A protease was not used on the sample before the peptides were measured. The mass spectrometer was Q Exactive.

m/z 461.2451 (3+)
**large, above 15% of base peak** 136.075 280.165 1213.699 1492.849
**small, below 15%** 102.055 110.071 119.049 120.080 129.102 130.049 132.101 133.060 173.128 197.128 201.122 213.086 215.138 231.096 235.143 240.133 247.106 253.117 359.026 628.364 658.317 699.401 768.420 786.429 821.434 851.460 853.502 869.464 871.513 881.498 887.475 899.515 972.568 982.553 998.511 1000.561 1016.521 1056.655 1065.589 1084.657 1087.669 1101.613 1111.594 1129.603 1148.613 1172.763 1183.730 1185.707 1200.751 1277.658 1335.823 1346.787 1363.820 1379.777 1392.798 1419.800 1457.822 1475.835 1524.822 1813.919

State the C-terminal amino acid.
Alanine, written A.

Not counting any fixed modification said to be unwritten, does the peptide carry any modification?
No modifications to list.

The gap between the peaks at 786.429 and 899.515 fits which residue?
The gap comes to 113.086. The residue that fits is leucine or isoleucine (L/I), residue mass 113.084.

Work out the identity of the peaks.
immonium E	102.06
immonium Y	136.08
b2-H2O	240.13
y2	253.12
b5	628.36
b6	699.40
b7-H2O	768.42
b7	786.43
b8-H2O	881.50
b8	899.52
a9	972.57
b9-H2O	982.55
b9	1000.56
a10	1101.61
b10-H2O	1111.59
b10	1129.60

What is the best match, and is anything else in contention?
KEKLEASITEYA
Assignment confidence: 0.99

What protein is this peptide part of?
Thioredoxin (Txn, P10639), residues 94 to 105.

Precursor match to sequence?
Since the calculated m/z is 461.2452, the error works out to -0.1 ppm.

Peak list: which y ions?
y2.

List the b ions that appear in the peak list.
b5, b6, b7, b8, b9 and b10.